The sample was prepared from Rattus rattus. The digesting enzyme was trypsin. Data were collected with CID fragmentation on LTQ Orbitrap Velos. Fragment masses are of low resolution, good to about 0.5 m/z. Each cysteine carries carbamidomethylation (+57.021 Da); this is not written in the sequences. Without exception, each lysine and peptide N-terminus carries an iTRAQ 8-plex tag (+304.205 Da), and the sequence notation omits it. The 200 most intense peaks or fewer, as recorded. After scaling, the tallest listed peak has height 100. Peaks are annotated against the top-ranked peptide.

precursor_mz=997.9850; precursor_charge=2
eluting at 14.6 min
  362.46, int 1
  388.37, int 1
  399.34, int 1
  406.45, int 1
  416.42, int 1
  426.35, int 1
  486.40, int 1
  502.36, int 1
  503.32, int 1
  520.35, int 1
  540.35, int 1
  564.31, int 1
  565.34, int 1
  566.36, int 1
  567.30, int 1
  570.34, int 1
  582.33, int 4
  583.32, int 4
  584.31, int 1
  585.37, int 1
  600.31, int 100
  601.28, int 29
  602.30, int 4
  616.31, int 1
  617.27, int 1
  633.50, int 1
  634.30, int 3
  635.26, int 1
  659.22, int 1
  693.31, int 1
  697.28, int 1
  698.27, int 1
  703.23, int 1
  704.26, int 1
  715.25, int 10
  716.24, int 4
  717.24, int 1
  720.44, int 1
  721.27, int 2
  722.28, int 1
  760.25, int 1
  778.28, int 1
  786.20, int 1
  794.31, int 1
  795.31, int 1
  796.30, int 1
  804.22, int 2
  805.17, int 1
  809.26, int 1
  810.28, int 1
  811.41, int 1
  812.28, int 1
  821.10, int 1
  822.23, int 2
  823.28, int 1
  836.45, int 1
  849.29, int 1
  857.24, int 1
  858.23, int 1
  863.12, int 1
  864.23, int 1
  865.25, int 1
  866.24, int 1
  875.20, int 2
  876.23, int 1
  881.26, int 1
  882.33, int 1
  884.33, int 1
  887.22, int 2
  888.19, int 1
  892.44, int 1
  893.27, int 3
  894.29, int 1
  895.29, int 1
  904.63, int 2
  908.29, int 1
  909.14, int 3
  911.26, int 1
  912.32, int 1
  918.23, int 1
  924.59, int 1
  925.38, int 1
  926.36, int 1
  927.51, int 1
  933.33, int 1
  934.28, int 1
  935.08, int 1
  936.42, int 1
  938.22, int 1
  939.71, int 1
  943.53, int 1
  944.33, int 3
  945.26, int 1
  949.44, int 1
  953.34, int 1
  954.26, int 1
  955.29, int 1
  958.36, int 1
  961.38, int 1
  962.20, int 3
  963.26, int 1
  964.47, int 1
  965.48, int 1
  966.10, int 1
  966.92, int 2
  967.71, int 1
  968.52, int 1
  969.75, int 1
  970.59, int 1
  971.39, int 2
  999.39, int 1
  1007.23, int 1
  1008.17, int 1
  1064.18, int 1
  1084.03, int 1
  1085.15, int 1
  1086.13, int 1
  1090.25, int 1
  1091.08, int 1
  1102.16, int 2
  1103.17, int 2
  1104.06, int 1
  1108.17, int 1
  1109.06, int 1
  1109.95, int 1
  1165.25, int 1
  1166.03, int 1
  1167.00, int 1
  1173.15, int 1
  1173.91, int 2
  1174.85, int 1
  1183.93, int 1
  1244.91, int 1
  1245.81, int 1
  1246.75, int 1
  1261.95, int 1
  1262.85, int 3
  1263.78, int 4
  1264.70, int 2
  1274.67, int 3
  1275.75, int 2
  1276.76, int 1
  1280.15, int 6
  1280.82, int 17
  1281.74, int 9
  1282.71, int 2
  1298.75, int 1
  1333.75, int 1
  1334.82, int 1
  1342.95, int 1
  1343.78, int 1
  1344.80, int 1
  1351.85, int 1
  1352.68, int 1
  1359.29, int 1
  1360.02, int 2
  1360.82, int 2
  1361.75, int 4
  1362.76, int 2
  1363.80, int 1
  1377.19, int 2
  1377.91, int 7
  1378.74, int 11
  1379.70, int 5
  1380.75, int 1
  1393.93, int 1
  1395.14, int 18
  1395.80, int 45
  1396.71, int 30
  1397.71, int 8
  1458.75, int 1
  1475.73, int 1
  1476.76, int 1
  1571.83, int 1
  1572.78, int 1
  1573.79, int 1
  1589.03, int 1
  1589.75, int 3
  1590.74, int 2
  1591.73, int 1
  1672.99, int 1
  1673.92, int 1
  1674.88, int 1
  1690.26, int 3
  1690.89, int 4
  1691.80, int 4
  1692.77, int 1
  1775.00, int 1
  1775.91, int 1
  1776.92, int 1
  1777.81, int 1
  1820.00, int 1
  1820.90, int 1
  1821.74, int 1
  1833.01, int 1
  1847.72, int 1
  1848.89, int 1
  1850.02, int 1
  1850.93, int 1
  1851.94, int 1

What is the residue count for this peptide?
16 residues in total.

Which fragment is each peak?
600.31 = y5; 715.25 = y6; 887.22 = y8; 1274.67 = y12; 1361.75 = y13; 1589.75 = y15; 634.30 = b3; 822.23 = b5; 893.27 = b6; 1280.82 = b10; 1395.80 = b11; 582.33 = y5-H2O; 1378.74 = b11-NH3; 601.28 = y5 iso1; 635.26 = b3 iso1; 716.24 = y6 iso1; 823.28 = b5 iso1; 888.19 = y8 iso1; 894.29 = b6 iso1; 1275.75 = y12 iso1; 1281.74 = b10 iso1; 1362.76 = y13 iso1; 1379.70 = b11-NH3 iso1; 1396.71 = b11 iso1; 1590.74 = y15 iso1

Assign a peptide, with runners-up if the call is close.
TNNSTANTGDDPSLQR
Confidence: high

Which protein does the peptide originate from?
BAR/IMD domain-containing adapter protein 2-like 1 (Baiap2l1, Q3KR97, Rattus norvegicus), residues 314 to 329.

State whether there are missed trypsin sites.
No site was missed.

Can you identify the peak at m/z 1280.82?
The peak at m/z 1280.82 is b10: the first 10 residues (TNNSTANTGD), charge 1+.